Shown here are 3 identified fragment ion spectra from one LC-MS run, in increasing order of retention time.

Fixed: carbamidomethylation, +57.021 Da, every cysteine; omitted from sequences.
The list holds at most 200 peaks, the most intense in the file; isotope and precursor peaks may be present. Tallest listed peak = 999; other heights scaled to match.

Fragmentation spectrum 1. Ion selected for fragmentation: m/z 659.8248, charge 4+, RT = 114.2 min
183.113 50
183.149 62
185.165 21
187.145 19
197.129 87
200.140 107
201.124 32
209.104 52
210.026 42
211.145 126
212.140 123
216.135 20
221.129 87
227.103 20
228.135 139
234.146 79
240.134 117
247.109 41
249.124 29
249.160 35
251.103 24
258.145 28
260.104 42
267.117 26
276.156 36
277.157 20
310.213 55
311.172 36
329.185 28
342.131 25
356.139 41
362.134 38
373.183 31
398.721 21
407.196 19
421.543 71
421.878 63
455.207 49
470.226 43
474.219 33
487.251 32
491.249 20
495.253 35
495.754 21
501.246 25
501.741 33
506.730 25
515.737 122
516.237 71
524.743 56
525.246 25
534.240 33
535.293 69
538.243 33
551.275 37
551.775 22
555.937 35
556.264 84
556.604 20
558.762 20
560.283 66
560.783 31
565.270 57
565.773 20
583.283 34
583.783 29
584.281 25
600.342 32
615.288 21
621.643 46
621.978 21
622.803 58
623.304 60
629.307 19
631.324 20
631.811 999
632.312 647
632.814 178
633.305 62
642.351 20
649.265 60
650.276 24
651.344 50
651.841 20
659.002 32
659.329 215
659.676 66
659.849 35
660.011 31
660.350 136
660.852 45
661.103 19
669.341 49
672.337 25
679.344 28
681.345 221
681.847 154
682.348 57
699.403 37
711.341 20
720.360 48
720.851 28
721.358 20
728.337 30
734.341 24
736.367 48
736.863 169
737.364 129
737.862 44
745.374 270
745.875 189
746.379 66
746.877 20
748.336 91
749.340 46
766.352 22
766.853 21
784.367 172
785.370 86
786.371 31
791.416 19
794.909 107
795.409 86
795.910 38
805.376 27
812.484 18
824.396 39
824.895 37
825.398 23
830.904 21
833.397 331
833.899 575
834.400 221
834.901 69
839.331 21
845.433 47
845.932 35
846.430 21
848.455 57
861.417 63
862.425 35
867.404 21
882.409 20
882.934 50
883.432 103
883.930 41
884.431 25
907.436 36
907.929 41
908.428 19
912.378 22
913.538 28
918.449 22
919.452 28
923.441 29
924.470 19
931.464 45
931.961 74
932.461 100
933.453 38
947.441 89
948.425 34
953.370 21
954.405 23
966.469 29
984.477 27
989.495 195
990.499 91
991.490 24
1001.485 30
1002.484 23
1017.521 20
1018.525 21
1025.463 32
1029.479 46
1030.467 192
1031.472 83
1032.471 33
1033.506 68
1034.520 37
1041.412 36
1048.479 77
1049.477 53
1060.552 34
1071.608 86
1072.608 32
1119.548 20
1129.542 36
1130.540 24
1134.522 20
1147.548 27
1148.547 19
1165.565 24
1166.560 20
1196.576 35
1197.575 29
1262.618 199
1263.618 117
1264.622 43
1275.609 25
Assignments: 234.15: y2+, 535.29: y5+, 679.34: y7+, 1165.57: y12+, 583.28: y12++, 1262.62: y13+, 631.81: y13++, 421.54: y13+++, 681.35: y14++, 745.37: y15++, 794.91: y16++, 845.43: y17++, 984.48: y19++, 209.10: b2+, 356.14: b3+, 455.21: b4+, 669.34: b6+, 784.37: b7+, 474.22: b8++, 1048.48: b9+, 524.74: b9++, 1147.55: b10+, 1275.61: b11+, 736.37: b13++, 216.14: y2-H2O+, 932.46: y9-H2O+, 622.80: y13-H2O++, 623.30: y13-NH3++, 736.86: y15-NH3++, 918.45: y18-NH3++, 538.24: b5-H2O+, 766.35: b7-H2O+, 883.43: b8-CH4SO+, 1030.47: b9-H2O+, 515.74: b9-H2O++, 1129.54: b10-H2O+, 565.27: b10-H2O++, 629.31: b11-H2O++, 1119.55: a10+, 183.11: VT-H2O internal, 197.13: VP internal, 200.14: VQ-CO internal, 201.12: VT internal, 228.14: VQ internal, 311.17: TVQ-H2O internal, 329.19: TVQ internal, 584.28: PGTGRD internal, 421.88: y13+++ iso1, 516.24: b9-H2O++ iso1, 525.25: b9++ iso1, 565.77: b10-H2O++ iso1, 583.78: y12++ iso1, 632.31: y13++ iso1, 632.81: y13++ iso2, 681.85: y14++ iso1, 682.35: y14++ iso2, 737.36: y15-NH3++ iso1, 737.86: y15-NH3++ iso2, 745.88: y15++ iso1, 746.38: y15++ iso2, 746.88: y15++ iso3, 785.37: b7+ iso1, 786.37: b7+ iso2, 795.41: y16++ iso1, 795.91: y16++ iso2, 845.93: y17++ iso1, 846.43: y17++ iso2, 884.43: b8-CH4SO+ iso1, 1031.47: b9-H2O+ iso1, 1032.47: b9-H2O+ iso2, 1049.48: b9+ iso1, 1130.54: b10-H2O+ iso1, 1148.55: b10+ iso1, 1166.56: y12+ iso1, 1263.62: y13+ iso1, 1264.62: y13+ iso2
Top candidate: AHM(+15.99)VTLDYTVQVPGTGRDGSPGFSK - 99%
Calculated monoisotopic mass: 2635.2701 Da; Intensity explained: 52%; Species: Mus musculus; Neutral mass: 2635.270 Da; Residues whose order the peaks leave open: A1-H2, T5-L6, G14-D18, G19-S20, P21-F23, S24-K25

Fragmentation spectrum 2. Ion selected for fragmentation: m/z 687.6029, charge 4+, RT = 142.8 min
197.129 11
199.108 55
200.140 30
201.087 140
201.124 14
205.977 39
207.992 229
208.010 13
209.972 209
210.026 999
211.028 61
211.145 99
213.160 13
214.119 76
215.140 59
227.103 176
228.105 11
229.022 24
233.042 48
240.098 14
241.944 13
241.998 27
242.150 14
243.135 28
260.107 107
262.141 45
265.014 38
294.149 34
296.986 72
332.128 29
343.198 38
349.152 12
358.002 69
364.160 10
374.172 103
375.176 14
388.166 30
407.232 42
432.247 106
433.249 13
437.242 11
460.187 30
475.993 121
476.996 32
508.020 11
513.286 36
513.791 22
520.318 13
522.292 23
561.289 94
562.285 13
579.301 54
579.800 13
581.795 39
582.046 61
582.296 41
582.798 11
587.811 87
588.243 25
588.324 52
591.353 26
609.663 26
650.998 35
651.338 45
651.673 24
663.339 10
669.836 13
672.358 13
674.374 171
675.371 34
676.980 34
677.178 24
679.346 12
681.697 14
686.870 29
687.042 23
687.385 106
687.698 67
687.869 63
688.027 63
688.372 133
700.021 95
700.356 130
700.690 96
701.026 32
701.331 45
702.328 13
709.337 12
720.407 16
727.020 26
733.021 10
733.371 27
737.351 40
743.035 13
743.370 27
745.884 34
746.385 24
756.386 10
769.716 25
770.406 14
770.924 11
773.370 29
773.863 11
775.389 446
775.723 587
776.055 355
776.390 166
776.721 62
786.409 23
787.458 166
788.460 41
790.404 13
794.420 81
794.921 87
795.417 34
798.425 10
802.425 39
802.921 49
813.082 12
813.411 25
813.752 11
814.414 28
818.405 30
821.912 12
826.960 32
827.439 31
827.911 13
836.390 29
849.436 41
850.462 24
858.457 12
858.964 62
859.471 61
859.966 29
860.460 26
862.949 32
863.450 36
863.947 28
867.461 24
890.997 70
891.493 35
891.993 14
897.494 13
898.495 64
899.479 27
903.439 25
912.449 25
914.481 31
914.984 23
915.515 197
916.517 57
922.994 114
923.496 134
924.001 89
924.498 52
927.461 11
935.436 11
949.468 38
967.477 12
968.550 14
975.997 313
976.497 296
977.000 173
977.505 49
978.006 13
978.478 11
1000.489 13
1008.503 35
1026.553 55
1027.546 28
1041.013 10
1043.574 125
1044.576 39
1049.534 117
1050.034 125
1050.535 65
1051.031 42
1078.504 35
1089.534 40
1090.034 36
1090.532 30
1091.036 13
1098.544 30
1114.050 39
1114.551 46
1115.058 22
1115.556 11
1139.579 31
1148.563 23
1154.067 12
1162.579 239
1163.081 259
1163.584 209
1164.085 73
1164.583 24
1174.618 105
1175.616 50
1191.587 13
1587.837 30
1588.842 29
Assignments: 672.36: y10++, 745.88: y11++, 1587.84: y12+, 794.42: y12++, 862.95: y13++, 927.46: y14++, 976.00: y15++, 651.00: y15+++, 1049.53: y16++, 700.02: y16+++, 1114.05: y17++, 743.04: y17+++, 1162.58: y18++, 775.39: y18+++, 813.08: y19+++, 214.12: b2+, 813.41: b20+++, 967.48: y15-NH3++, 1041.01: y16-NH3++, 294.15: b3-NH3+, 407.23: b4-NH3+, 1154.07: b19-H2O++, 364.16: PEH internal, 374.17: PEF internal, 437.24: PLPE internal, 375.18: PEF internal iso1, 651.34: y15+++ iso1, 651.67: y15+++ iso2, 700.36: y16+++ iso1, 700.69: y16+++ iso2, 701.03: y16+++ iso3, 743.37: y17+++ iso1, 746.39: y11++ iso1, 775.72: y18+++ iso1, 776.06: y18+++ iso2, 776.39: y18+++ iso3, 794.92: y12++ iso1, 795.42: y12++ iso2, 813.75: b20+++ iso1, 863.45: y13++ iso1, 863.95: y13++ iso2, 976.50: y15++ iso1, 977.00: y15++ iso2, 977.51: y15++ iso3, 1050.03: y16++ iso1, 1050.54: y16++ iso2, 1051.03: y16++ iso3, 1114.55: y17++ iso1, 1115.06: y17++ iso2, 1115.56: y17++ iso3, 1163.08: y18++ iso1, 1163.58: y18++ iso2, 1164.09: y18++ iso3, 1588.84: y12+ iso1
Top candidate: NVPLPEFPEHPFQEEHLRQLYK - 90%
Calculated monoisotopic mass: 2746.3867 Da; Intensity explained: 40%; Species: Mus musculus; Neutral mass: 2746.382 Da; Residues whose order the peaks leave open: N1-V2, Q13-L20, Y21-K22
Probable second peptide in the scan: TLQILRENLEEEAIIM(+15.99)K [z=3] - 215.14: b2+, 343.20: b3+, 520.32: y4+, 591.35: y5+, 849.44: y7+, 968.55: b8+, 978.48: y8+

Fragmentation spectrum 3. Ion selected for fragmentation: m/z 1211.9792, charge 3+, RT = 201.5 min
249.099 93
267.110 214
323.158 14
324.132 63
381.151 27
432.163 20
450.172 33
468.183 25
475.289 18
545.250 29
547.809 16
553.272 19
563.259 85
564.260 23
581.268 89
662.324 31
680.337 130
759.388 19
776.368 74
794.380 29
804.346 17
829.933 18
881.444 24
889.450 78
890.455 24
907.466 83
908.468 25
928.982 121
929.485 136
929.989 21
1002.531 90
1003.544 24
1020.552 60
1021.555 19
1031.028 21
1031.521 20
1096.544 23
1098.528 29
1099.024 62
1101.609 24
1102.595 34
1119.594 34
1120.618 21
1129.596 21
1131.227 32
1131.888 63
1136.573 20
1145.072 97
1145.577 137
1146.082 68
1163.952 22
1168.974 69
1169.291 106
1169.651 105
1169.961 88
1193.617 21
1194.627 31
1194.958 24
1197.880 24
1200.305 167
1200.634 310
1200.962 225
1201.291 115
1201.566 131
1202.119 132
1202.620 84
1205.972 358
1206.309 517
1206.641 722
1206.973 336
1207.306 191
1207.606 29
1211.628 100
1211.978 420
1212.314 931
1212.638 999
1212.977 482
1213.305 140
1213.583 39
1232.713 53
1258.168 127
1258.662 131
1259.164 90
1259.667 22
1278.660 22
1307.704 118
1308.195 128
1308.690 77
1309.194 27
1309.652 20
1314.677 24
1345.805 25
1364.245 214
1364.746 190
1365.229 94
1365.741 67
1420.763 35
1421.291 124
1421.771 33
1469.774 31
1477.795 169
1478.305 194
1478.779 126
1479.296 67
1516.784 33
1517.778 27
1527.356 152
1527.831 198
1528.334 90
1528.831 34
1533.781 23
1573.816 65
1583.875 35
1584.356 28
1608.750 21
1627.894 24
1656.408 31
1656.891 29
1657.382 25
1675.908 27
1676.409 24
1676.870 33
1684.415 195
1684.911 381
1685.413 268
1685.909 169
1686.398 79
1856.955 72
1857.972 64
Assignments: 475.29: y4+, 1278.66: y12+, 1516.78: y14+, 829.93: y16++, 1856.96: y18+, 928.98: y18++, 1002.53: y19++, 1031.03: y20++, 1145.07: y22++, 1258.17: y24++, 1307.70: y25++, 1364.25: y26++, 1477.80: y28++, 1527.36: y29++, 1583.88: y30++, 1684.42: y33++, 267.11: b2+, 324.13: b3+, 381.15: b4+, 468.18: b5+, 581.27: b6+, 680.34: b7+, 794.38: b8+, 907.47: b9+, 1020.55: b10+, 1232.71: b12+, 1345.81: b13+, 1420.76: b28++, 1136.57: y22-NH3++, 1675.91: y33-NH3++, 249.10: b2-H2O+, 450.17: b5-H2O+, 563.26: b6-H2O+, 662.32: b7-H2O+, 776.37: b8-H2O+, 889.45: b9-H2O+, 1101.61: b11-H2O+, 1102.60: b11-NH3+, 1119.59: b22-NH3++, 553.27: a6+, 1205.97: precursor-H2O+++, 1211.98: precursor+++, 564.26: b6-H2O+ iso1, 890.46: b9-H2O+ iso1, 908.47: b9+ iso1, 929.49: y18++ iso1, 929.99: y18++ iso2, 1021.56: b10+ iso1, 1145.58: y22++ iso1, 1146.08: y22++ iso2, 1206.31: precursor-H2O+++ iso1, 1206.64: precursor-H2O+++ iso2, 1206.97: precursor-H2O+++ iso3, 1212.31: precursor+++ iso1, 1212.64: precursor+++ iso2, 1212.98: precursor+++ iso3, 1258.66: y24++ iso1, 1259.16: y24++ iso2, 1259.67: y24++ iso3, 1308.20: y25++ iso1, 1308.69: y25++ iso2, 1309.19: y25++ iso3, 1364.75: y26++ iso1, 1478.31: y28++ iso1, 1517.78: y14+ iso1, 1676.41: y33-NH3++ iso1, 1684.91: y33++ iso1, 1685.41: y33++ iso2, 1685.91: y33++ iso3, 1857.97: y18+ iso1
Top candidate: EHGGSIVNIIVLLNNGFPTAAHTGAAREGVYNLTK - 99%
Calculated monoisotopic mass: 3632.9063 Da; Intensity explained: 72%; Species: Mus musculus; Neutral mass: 3632.916 Da; Residues whose order the peaks leave open: E1-H2, P18-T19, H22-T23, G24-E28, G29-Y31, N32-K35

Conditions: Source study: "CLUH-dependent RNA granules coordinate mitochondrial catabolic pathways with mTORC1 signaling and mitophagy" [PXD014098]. Sample organism: Mus musculus. The proteins underwent trypsin digestion. Which instrument and fragmentation? Q Exactive and HCD.